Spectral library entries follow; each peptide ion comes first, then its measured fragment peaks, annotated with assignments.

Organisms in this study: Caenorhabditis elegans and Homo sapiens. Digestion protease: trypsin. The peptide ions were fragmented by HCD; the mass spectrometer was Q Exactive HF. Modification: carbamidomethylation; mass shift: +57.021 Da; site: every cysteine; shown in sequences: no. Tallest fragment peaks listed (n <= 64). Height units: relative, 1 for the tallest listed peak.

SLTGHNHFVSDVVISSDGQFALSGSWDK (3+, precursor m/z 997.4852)
[213.160, 0.02] int VI
[215.140, 0.02] int LT
[216.099, 0.02] y3-17^2
[228.135, 0.02]
[229.119, 0.03]
[240.135, 0.03]
[262.140, 0.06] y2
[433.720, 0.03]
[447.717, 0.10] b8^2
[448.219, 0.11] y3
[479.234, 0.02]
[483.254, 0.03]
[497.249, 0.13] b9^2
[498.215, 0.05]
[531.761, 0.02] b10-18^2
[533.197, 0.03]
[535.250, 0.05] y4
[540.765, 0.04] b10^2
[589.273, 0.14] b11-18^2
[592.275, 0.12] y5
[598.279, 1.00] b11^2
[610.297, 0.02] b6
[625.305, 0.02]
[632.295, 0.02]
[633.815, 0.19]
[638.810, 0.05] b12-18^2
[647.814, 0.51] b12^2
[679.306, 0.25] y6
[683.345, 0.04]
[697.349, 0.19] b13^2
[747.353, 0.07] b7
[753.888, 0.04] b14^2
[770.367, 0.02]
[792.391, 0.12] y7
[863.425, 0.16] y8
[864.417, 0.04]
[876.402, 0.02] b8-18
[894.418, 0.08] b8
[988.463, 0.02]
[990.976, 0.02] b19^2
[993.488, 0.11] b9
[995.442, 0.04]
[1010.494, 0.12] y9
[1030.492, 0.03]
[1082.553, 0.04]
[1094.492, 0.03]
[1095.517, 0.02]
[1121.533, 0.03] y10-17
[1177.553, 0.02] b11-18
[1178.536, 0.03] b11-17
[1195.563, 0.27] b11
[1250.607, 0.02]
[1266.613, 0.03]
[1294.623, 0.15] b12
[1310.606, 0.06] y12
[1386.650, 0.03] y26-18^2
[1393.682, 0.13] b13
[1397.639, 0.11] y13
[1466.647, 0.03] y14-18
[1467.645, 0.03] y14-17
[1484.666, 0.21] y14
[1506.772, 0.06] b14
[1515.701, 0.05]
[1597.752, 0.09] y15
P(correct): 99%

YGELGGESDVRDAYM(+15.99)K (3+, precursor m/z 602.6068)
[129.066, 0.04]
[129.102, 0.28] y1-18
[130.087, 0.12] y1-17
[136.076, 1.00] immonium Y
[141.066, 0.04]
[147.113, 0.22] y1
[148.076, 0.05]
[155.082, 0.04]
[159.077, 0.04] int GE-28
[169.097, 0.04]
[171.113, 0.08] int LG
[175.119, 0.07]
[187.071, 0.12] int GE
[187.107, 0.13]
[193.098, 0.10] a2
[197.129, 0.10]
[201.123, 0.07]
[214.156, 0.09]
[215.139, 0.11] int EL-28
[221.092, 0.39] b2
[227.103, 0.06]
[228.134, 0.05] int LGG
[230.150, 0.08] y2-64
[243.135, 0.09] int EL
[244.097, 0.04]
[244.129, 0.11]
[244.165, 0.13]
[247.145, 0.07]
[249.160, 0.05]
[251.150, 0.05]
[254.151, 0.06]
[258.144, 0.07]
[272.163, 0.05]
[276.157, 0.04]
[284.137, 0.04]
[294.147, 0.08] y2
[300.157, 0.04] int GEL
[302.717, 0.04]
[316.641, 0.05]
[322.138, 0.05] y5^2
[350.135, 0.25] b3
[363.140, 0.06]
[373.209, 0.06]
[375.223, 0.04]
[413.169, 0.04]
[417.727, 0.06] y7-64^2
[449.729, 0.07] y7^2
[502.736, 0.05]
[518.762, 0.04]
[530.748, 0.11]
[550.756, 0.05] y9^2
[585.317, 0.06]
[640.301, 0.22] y12-64^2
[660.904, 0.04]
[672.299, 0.18] y12^2
[688.317, 0.06]
[689.313, 0.07]
[696.844, 0.13]
[728.849, 0.09]
[777.360, 0.05]
[789.871, 0.08] y15-64^2
[821.872, 0.07] y15^2
[963.436, 0.07]
[1050.440, 0.05]
P(correct): 99%

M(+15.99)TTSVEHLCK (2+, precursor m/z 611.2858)
[86.097, 0.15] immonium L/I
[101.071, 0.11]
[102.055, 0.08] immonium E
[110.072, 1.00] immonium H
[110.080, 0.05]
[111.056, 0.13]
[114.055, 0.04]
[128.071, 0.11]
[129.066, 0.06]
[129.103, 0.56] y1-18
[130.086, 0.27] y1-17
[131.082, 0.06]
[136.076, 0.05]
[138.066, 0.08]
[141.066, 0.04]
[147.113, 0.65] y1
[155.093, 0.32]
[156.059, 0.05]
[157.097, 0.08]
[159.077, 0.04]
[169.097, 0.04]
[173.092, 0.05]
[175.119, 0.10]
[185.092, 0.06] b2-64
[186.088, 0.12]
[201.124, 0.09]
[221.098, 0.08] a2
[240.135, 0.09]
[248.114, 0.08]
[248.160, 0.08]
[249.097, 0.26]
[257.160, 0.07]
[258.143, 0.14]
[260.196, 0.04]
[266.125, 0.41]
[272.172, 0.13]
[275.171, 0.08]
[295.104, 0.05]
[297.155, 0.05]
[304.131, 0.04]
[307.144, 0.08] y2
[315.166, 0.12]
[323.146, 0.08]
[332.193, 0.56]
[356.071, 0.04]
[359.189, 0.05]
[394.221, 0.09]
[422.215, 0.28]
[472.250, 0.06]
[505.254, 0.13]
[536.249, 0.11]
[554.225, 0.04]
[569.251, 0.08]
[579.275, 0.04]
[593.274, 0.05]
[602.290, 0.06]
[635.312, 0.06]
[661.339, 0.05]
[668.318, 0.07] y5-18
[686.321, 0.08]
[725.339, 0.10]
[872.436, 0.05] y7
[891.443, 0.05]
[973.477, 0.07] y8
P(correct): 99%

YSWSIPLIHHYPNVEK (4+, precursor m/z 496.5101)
[147.113, 0.56] y1
[159.092, 1.00] immonium W
[169.134, 0.30]
[173.129, 0.28]
[175.119, 0.21]
[178.086, 0.18]
[183.113, 0.30]
[183.149, 0.48]
[187.087, 0.20]
[187.108, 0.13]
[197.129, 0.38]
[199.181, 0.15]
[200.139, 0.21]
[201.124, 0.14]
[211.109, 0.25]
[211.144, 0.51]
[212.103, 0.23]
[217.135, 0.18]
[223.108, 0.42] a2
[228.135, 0.91]
[245.129, 0.21]
[246.125, 0.36]
[251.103, 0.35] b2
[251.149, 0.20]
[258.145, 0.28] y2-18
[274.118, 0.32]
[275.126, 0.26]
[276.155, 0.21] y2
[296.198, 0.24]
[311.174, 0.19] int PNV
[321.177, 0.26]
[325.181, 0.24]
[341.219, 0.14]
[344.197, 0.50]
[375.702, 0.13]
[376.207, 0.13]
[389.702, 0.80]
[409.281, 0.17]
[419.171, 0.22] b3-18
[425.239, 0.15]
[439.237, 0.56]
[447.248, 0.39]
[461.290, 0.20] int PLIH
[468.242, 0.25]
[486.759, 0.35]
[506.202, 0.26] b4-18
[512.245, 0.27]
[512.757, 0.15]
[536.284, 0.72]
[539.283, 0.66]
[560.299, 0.26]
[586.322, 0.76] y5
[598.351, 0.22] int PLIHH
[625.337, 0.15] y10^2
[649.367, 0.28]
[652.369, 0.43]
[673.865, 0.54] y11^2
[749.380, 0.32] y6
[761.414, 0.23] int PLIHHY
[765.455, 0.46]
[796.433, 0.25]
[879.495, 0.21]
[886.450, 0.28] y7
[887.439, 0.15]
P(correct): 99%

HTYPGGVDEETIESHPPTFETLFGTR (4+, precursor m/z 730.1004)
[201.123, 0.05]
[203.121, 0.05]
[213.087, 0.08]
[215.103, 0.06] int VD
[215.139, 0.10] int TI
[217.082, 0.12] int ES
[223.108, 0.06]
[225.098, 0.10] int SH
[235.118, 0.05] int HP
[239.114, 0.25] b2
[241.083, 0.07] int EE-18
[245.076, 0.26] int DE
[259.092, 0.07] int EE
[333.188, 0.23] y3
[336.130, 0.10] int ESH-18
[340.141, 0.17]
[354.141, 0.11] int ESH
[358.151, 0.16]
[374.120, 0.07] int DEE
[384.166, 0.06] b3-18
[402.177, 0.26] b3
[426.198, 0.14] int PGGVD
[439.228, 0.06]
[467.225, 0.05] int IESH
[480.258, 0.50] y4
[540.277, 0.09] y14^3
[550.262, 0.08]
[556.249, 0.08] b5
[568.273, 0.06]
[572.274, 0.07] int PPTFE
[585.285, 0.06]
[593.343, 0.15] y5
[595.264, 0.12] b6-18
[613.274, 0.49] b6
[624.325, 0.08] y11-18^2
[633.330, 0.61] y11^2
[655.305, 0.07]
[684.358, 0.09]
[692.853, 0.07] y12-18^2
[694.398, 0.22] y6
[701.859, 0.06] y12^2
[702.363, 0.07] y12^2 iso1
[712.339, 0.27] b7
[718.115, 0.05]
[800.892, 0.07] y14-18^2
[809.359, 0.06] b8-18
[809.897, 0.11] y14^2
[823.432, 0.11] y7
[827.372, 0.28] b8
[866.439, 0.15] y15^2
[916.966, 0.19] y16^2
[938.418, 0.05] b9-18
[956.408, 0.18] b9
[970.506, 0.07] y8
[972.489, 0.07] y17-18^2
[981.482, 0.08] y17^2
[1015.540, 0.09]
[1071.539, 0.06] y9
[1085.457, 0.10] b10
[1103.508, 0.06] y19^2
[1168.600, 0.22] y10
[1186.498, 0.05] b11
[1247.643, 0.09] y11-18
[1265.654, 1.00] y11
P(correct): 99%

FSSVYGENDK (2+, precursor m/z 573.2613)
[84.045, 0.06] immonium E-18
[84.081, 0.17] immonium K-17
[86.097, 0.24]
[101.072, 0.04]
[102.056, 0.08] immonium E
[110.072, 0.27]
[120.081, 1.00] immonium F
[128.071, 0.03]
[129.066, 0.04]
[129.103, 0.24] y1-18
[130.086, 0.15] y1-17
[136.076, 0.19] immonium Y
[141.102, 0.09]
[147.113, 0.32] y1
[159.113, 0.17] int SV-28
[162.091, 0.12]
[169.097, 0.05] int SV-18
[171.114, 0.03]
[175.119, 0.10]
[181.110, 0.06]
[185.129, 0.04]
[186.124, 0.03]
[187.072, 0.03] int GE
[187.108, 0.07] int SV
[187.144, 0.04]
[189.103, 0.04]
[197.092, 0.04]
[197.129, 0.04]
[199.073, 0.03]
[200.103, 0.04]
[201.124, 0.05]
[204.135, 0.04]
[207.113, 0.35] a2
[209.104, 0.13]
[210.056, 0.03]
[213.066, 0.04]
[214.118, 0.03]
[217.098, 0.15] b2-18
[226.119, 0.04]
[228.135, 0.03]
[235.108, 0.15] b2
[238.119, 0.04]
[243.096, 0.03]
[244.094, 0.04] int EN
[246.182, 0.09]
[256.129, 0.11]
[262.140, 0.07] y2
[286.118, 0.11]
[304.129, 0.24] b3-18
[322.140, 0.04] b3
[355.129, 0.03]
[359.157, 0.06] y3-17
[376.183, 0.15] y3
[464.181, 0.03] int YGEN
[487.220, 0.03] y4-18
[505.225, 0.05] y4
[562.248, 0.26] y5
[579.204, 0.05]
[708.284, 0.04] y6-17
[725.311, 0.36] y6
[782.320, 0.03]
[824.383, 0.07] y7
[911.412, 0.16] y8
[998.451, 0.10] y9
P(correct): 99%